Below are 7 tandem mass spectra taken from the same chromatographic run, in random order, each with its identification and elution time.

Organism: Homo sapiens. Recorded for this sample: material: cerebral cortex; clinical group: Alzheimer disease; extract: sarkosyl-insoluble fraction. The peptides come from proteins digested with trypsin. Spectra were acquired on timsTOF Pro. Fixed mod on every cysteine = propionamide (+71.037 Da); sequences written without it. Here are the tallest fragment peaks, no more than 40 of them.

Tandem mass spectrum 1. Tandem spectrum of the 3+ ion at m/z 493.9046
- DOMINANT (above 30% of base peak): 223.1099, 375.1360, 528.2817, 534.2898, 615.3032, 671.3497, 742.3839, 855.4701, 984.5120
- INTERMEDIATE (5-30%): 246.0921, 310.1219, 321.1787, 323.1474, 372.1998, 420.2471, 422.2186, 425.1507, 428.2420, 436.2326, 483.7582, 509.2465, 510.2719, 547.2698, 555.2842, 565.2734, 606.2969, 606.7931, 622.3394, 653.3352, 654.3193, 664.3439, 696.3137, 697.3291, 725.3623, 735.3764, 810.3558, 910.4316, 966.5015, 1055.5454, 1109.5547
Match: SYCAEIAHNVSSK
Confidence in the match: confident, 99%
Assigned peaks: 223.1099 [a2]; 246.0921 [int. CA]; 321.1787 [y3]; 323.1474 [int. AHN]; 375.1360 [int. CAE]; 420.2471 [y4]; 422.2186 [int. AHNV]; 425.1507 [b3]; 428.2420 [y8^2+]; 436.2326 [int. IAHN]; 483.7582 [y9-H2O^2+]; 528.2817 [y10^2+]; 534.2898 [y5]; 606.2969 [y11-H2O^2+]; 606.7931 [y11-NH3^2+]; 615.3032 [y11^2+]; 653.3352 [y6-H2O]; 654.3193 [y6-NH3]; 671.3497 [y6]; 725.3623 [y7-NH3]; 742.3839 [y7]; 855.4701 [y8]; 966.5015 [y9-H2O]; 984.5120 [y9]; 1055.5454 [y10]
RT: 25.5 min

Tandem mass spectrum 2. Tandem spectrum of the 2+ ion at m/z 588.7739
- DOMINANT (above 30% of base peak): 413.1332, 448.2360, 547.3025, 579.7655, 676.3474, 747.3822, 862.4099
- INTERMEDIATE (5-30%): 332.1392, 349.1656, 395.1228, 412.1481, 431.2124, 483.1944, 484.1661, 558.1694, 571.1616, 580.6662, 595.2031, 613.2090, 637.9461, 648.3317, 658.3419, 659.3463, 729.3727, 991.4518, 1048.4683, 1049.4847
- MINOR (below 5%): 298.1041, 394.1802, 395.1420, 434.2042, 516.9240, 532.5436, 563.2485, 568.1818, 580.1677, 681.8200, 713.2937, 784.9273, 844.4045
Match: QGEDAEVVCR
Confidence in the match: confident, 99%
Assigned peaks: 298.1041 [b3-NH3]; 332.1392 [y2-NH3]; 349.1656 [y2]; 412.1481 [b4-H2O]; 413.1332 [b4-NH3]; 431.2124 [y3-NH3]; 448.2360 [y3]; 484.1661 [b5-NH3]; 547.3025 [y4]; 579.7655 [prec-H2O^2+]; 613.2090 [b6-NH3]; 676.3474 [y5]; 729.3727 [y6-H2O]; 747.3822 [y6]; 844.4045 [y7-H2O]; 862.4099 [y7]; 991.4518 [y8]; 1048.4683 [y9]
RT: 18.4 min

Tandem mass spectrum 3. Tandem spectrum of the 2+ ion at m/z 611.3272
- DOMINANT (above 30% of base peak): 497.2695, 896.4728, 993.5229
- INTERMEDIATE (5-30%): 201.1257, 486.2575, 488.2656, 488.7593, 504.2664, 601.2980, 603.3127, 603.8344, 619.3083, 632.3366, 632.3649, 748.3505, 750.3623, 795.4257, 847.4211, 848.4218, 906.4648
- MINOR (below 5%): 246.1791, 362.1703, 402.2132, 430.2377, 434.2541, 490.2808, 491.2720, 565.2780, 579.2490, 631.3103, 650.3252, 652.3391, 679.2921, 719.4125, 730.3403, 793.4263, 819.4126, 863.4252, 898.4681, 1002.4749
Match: DIPTYKEEVK
Confidence in the match: confident, 99%
Assigned peaks: 201.1257 [a2]; 246.1791 [y2]; 362.1703 [int. PTY]; 486.2575 [y4-H2O]; 488.2656 [y8-H2O^2+]; 488.7593 [y8-NH3^2+]; 497.2695 [y8^2+]; 504.2664 [y4]; 619.3083 [int. PTYKE]; 632.3649 [y5]; 748.3505 [int. PTYKEE]; 795.4257 [y6]; 847.4211 [b7]; 896.4728 [y7]; 993.5229 [y8]
RT: 28.0 min

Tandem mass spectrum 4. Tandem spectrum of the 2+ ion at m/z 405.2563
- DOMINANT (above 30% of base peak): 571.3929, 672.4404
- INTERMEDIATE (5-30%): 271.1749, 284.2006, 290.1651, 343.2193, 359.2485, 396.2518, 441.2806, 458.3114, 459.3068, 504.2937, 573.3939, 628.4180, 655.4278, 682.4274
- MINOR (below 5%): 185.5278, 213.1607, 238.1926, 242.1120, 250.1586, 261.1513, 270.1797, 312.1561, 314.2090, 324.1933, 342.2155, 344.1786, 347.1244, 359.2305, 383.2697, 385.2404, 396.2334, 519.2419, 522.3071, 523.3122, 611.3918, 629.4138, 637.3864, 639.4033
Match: HTLVALR
Confidence in the match: confident, 98%
Assigned peaks: 213.1607 [int. LV]; 271.1749 [y2-NH3]; 314.2090 [int. TLV]; 342.2155 [y3-NH3]; 396.2518 [prec-H2O^2+]; 441.2806 [y4-NH3]; 458.3114 [y4]; 504.2937 [b5-H2O]; 522.3071 [b5]; 571.3929 [y5]; 672.4404 [y6]
RT: 18.8 min

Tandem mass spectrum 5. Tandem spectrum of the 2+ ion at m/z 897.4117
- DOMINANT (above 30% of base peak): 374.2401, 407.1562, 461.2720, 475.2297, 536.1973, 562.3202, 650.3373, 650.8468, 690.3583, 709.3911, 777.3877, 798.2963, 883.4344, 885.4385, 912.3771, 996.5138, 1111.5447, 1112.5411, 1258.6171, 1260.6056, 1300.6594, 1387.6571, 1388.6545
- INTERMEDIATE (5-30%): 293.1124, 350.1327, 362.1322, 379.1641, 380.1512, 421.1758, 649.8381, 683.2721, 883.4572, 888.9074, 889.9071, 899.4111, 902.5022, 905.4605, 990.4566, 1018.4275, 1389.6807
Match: DAGYEFDICFTSVQK
Confidence in the match: confident, 99%
Assigned peaks: 293.1124 [int. YE]; 350.1327 [int. GYE]; 374.2401 [y3]; 379.1641 [a4]; 407.1562 [b4]; 461.2720 [y4]; 536.1973 [b5]; 562.3202 [y5]; 683.2721 [b6]; 709.3911 [y6]; 798.2963 [b7]; 883.4344 [y7]; 996.5138 [y8]; 1111.5447 [y9]; 1112.5411 [y9 isotope]; 1258.6171 [y10]; 1387.6571 [y11]; 1388.6545 [y11 isotope]
RT: 78.9 min

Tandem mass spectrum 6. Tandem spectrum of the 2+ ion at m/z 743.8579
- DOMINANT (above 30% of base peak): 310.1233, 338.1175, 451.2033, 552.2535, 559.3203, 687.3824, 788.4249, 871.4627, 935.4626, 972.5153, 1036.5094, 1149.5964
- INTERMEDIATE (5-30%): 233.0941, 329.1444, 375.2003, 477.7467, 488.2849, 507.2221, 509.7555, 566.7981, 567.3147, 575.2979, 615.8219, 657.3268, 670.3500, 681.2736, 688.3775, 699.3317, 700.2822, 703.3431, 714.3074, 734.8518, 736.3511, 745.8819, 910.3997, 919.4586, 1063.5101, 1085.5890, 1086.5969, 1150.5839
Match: CYLTM(+15.99)TQALEAR
Confidence in the match: confident, 99%
Assigned peaks: 310.1233 [a2]; 338.1175 [b2]; 375.2003 [y3]; 451.2033 [b3]; 488.2849 [y4]; 509.7555 [y9-H2O^2+]; 552.2535 [b4]; 559.3203 [y5]; 575.2979 [y10^2+]; 670.3500 [y6-NH3]; 681.2736 [b5-H2O]; 687.3824 [y6]; 734.8518 [prec-H2O^2+]; 788.4249 [y7]; 871.4627 [y8-CH4SO]; 935.4626 [y8]; 972.5153 [y9-CH4SO]; 1036.5094 [y9]; 1149.5964 [y10]
RT: 42.8 min

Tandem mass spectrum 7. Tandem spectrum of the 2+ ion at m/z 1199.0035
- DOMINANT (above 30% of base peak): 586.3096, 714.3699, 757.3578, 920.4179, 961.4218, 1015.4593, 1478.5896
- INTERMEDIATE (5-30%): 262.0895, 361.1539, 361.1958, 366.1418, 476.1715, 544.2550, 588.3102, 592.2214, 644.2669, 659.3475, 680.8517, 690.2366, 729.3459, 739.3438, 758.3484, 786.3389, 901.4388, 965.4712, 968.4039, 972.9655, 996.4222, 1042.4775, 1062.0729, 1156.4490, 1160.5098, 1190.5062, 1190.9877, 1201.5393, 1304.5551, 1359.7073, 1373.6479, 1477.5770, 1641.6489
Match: SCVDPALYCNCDADQPQWR
Confidence in the match: confident, 99%
Assigned peaks: 262.0895 [b2]; 361.1539 [b3]; 361.1958 [y2]; 476.1715 [b4]; 586.3096 [y4]; 644.2669 [b6]; 714.3699 [y5]; 739.3438 [b7-H2O]; 757.3578 [b7]; 920.4179 [b8]; 961.4218 [y15^2+]; 1015.4593 [y8]; 1190.5062 [prec-NH3^2+]; 1477.5770 [y11]
RT: 59.1 min